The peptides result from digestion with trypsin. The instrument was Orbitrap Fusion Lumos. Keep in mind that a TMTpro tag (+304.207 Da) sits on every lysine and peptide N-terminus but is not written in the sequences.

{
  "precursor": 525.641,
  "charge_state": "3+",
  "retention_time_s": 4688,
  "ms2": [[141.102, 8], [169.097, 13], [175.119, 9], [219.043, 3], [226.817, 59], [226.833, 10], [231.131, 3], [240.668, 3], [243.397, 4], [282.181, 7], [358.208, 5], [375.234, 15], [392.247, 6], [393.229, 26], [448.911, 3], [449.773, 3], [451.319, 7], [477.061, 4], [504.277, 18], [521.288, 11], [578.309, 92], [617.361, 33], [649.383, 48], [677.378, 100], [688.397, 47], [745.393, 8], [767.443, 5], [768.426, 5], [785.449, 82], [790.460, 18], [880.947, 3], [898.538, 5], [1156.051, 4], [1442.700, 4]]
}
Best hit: SEGVLPAIESLR (confidence 99%)
PTMs: only the fixed ones
Formula: C63[13C]7H120N16[15N]2O22
Calculated monoisotopic mass: 1573.9000 Da
Matched intensity: 83%
Cleavages seen: 10 of 11
Residues the ladder does not order: S10-L11
Identified fragments: internal PA-CO at 141.102, internal PA at 169.097, y1 at 175.119, internal LPA at 282.181, y3-NH3 at 358.208, y3 at 375.234, b1 at 392.247, y7²⁺ at 393.229, y8²⁺ at 449.773, y4 at 504.277, b2 at 521.288, b3 at 578.309, y5 at 617.361, a4 at 649.383, b4 at 677.378, y6 at 688.397, y7-H2O at 767.443, y7-NH3 at 768.426, y7 at 785.449, b5 at 790.460, y8 at 898.538